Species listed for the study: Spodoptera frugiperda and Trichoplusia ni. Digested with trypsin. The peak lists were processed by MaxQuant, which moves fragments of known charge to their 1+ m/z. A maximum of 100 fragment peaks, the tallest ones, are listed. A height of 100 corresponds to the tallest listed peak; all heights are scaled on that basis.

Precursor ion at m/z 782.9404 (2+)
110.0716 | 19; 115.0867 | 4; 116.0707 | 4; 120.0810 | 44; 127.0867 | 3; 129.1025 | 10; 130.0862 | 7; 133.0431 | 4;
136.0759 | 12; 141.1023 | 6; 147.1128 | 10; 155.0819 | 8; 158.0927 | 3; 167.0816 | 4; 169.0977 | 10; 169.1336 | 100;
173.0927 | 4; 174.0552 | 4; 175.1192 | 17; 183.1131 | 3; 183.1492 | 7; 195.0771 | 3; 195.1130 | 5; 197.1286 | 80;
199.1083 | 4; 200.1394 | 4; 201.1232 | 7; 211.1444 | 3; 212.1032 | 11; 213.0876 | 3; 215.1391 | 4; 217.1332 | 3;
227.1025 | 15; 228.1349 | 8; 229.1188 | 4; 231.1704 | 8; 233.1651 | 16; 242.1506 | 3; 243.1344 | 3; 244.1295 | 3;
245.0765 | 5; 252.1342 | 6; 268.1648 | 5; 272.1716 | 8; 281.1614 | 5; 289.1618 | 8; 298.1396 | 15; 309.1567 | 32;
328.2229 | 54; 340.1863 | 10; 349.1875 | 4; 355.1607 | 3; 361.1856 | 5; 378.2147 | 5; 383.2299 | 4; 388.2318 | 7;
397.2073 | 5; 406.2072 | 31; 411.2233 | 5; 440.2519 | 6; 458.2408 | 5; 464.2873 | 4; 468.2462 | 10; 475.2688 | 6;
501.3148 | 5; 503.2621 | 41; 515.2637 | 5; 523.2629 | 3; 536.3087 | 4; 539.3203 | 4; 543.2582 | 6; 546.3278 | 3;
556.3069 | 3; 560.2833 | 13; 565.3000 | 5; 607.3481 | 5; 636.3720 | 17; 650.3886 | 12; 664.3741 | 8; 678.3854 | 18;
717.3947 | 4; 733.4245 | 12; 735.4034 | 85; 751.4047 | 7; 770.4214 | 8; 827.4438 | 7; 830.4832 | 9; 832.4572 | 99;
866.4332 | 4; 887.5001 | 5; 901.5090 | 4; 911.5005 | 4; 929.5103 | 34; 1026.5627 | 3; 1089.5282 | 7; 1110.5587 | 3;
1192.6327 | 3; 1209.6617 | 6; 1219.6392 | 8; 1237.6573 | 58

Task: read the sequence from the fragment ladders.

At charge 2+, a precursor m/z of 782.9404 gives a neutral mass of 1563.866 Da.

y ladder as read from the C-terminus, with water plus a proton (19.018) as the base:
y2 231.1704: +212.1526 = a gap that could be L/I + V
y3 328.2229: +97.0525 = P
y5 539.3203: +211.0974 = a gap that could be N + P
y6 636.3720: +97.0517 = P
y7 733.4245: +97.0525 = P
y8 830.4832: +97.0587 = P
y9 887.5001: +57.0169 = G
Step from the final y ion to the whole peptide (MH+): 677.37 = a gap, not read here

b ions in order from the N-terminus, measured from a proton (1.007):
b2 169.0977: +168.0904 = a gap that could be A + P
b3 298.1396: +129.0419 = E
b4 411.2233: +113.0837 = L/I
b5 468.2462: +57.0229 = G
b6 565.3000: +97.0538 = P
b7 678.3854: +113.0854 = L/I
b8 735.4034: +57.0180 = G
b9 832.4572: +97.0538 = P
b10 929.5103: +97.0531 = P
b11 1026.5627: +97.0524 = P
b13 1237.6573: +211.0946 = a gap that could be N + P
From the final b ion to the whole peptide (MH+ minus water): 309.21 = a gap, not read here

So far the sequence reads <168.0904>ELGPLGPPP<211.0946>P<212.1526>, with masses in place of the unread parts. I and L are not distinguished.

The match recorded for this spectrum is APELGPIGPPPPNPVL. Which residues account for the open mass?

- AP: calculated 168.090, observed 168.0904
- PN: calculated 211.096, observed 211.0946
- VL: calculated 212.152, observed 212.1526
Peptide mass: 1563.866 Da (calculated).

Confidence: 99%
Peaks accounted for:
- a2, 141.1023
- b2, 169.0977
- y2, 231.1704
- int GPP, 252.1342
- int LGP, 268.1648
- b3, 298.1396
- int PPN, 309.1567
- y3, 328.2229
- int PEL, 340.1863
- int GPPP, 349.1875
- a4, 383.2299
- int PELG, 397.2073
- int PPPN, 406.2072
- b4, 411.2233
- a5, 440.2519
- b5, 468.2462
- int PPPPN, 503.2621
- y5, 539.3203
- b6, 565.3000
- int PELGPI, 607.3481
- y6, 636.3720
- a7, 650.3886
- b7, 678.3854
- b8-H2O, 717.3947
- y7, 733.4245
- b8, 735.4034
- y8, 830.4832
- b9, 832.4572
- y9, 887.5001
- a10, 901.5090
- b10-H2O, 911.5005
- b10, 929.5103
- b11, 1026.5627
- a13, 1209.6617
- b13-H2O, 1219.6392
- b13, 1237.6573